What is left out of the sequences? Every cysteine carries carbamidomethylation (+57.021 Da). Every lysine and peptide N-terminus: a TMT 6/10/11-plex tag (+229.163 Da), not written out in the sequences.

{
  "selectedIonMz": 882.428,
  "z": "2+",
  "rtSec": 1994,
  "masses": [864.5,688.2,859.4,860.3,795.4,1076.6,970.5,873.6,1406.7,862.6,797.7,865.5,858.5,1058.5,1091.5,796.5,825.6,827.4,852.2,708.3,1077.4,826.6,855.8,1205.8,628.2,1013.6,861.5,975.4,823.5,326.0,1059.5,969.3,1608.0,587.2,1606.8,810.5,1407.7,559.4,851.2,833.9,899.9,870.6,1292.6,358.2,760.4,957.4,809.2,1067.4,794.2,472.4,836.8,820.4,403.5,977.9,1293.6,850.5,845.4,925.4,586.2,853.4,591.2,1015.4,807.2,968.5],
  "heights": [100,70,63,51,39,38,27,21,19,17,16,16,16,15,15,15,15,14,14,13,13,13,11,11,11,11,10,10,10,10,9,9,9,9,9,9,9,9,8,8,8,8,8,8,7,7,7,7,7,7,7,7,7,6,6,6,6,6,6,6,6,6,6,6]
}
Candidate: QNSNSQSTPGSSGQR
Confidence in the match: near certain, 99%
Alternatives: none close
Intensity explained: 38%
Cleavages seen: 8 of 14
Residues the ladder does not order: Q6-S7, G10-R15
Assigned peaks:
y6: 591.2
y7: 688.2
y11: 1091.5
y12: 1205.8
y13: 1292.6
y14: 1406.7
b1: 358.2
b2: 472.4
b3: 559.4
b5: 760.4
b7: 975.4
b8: 1076.6
y9-H2O: 858.5
y9-NH3: 859.4
b6-H2O: 870.6
b7-H2O: 957.4
b8-H2O: 1058.5
p-H2O 2+: 873.6
b8 isotope: 1077.4
y13 isotope: 1293.6
y14 isotope: 1407.7

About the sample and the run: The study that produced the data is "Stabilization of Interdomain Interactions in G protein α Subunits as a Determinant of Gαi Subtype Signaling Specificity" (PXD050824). Sample organism: Homo sapiens. Peptides were produced with trypsin as the protease. How were the spectra acquired? On Orbitrap Fusion, using CID. Fragment masses are of low resolution, good to about 0.5 m/z.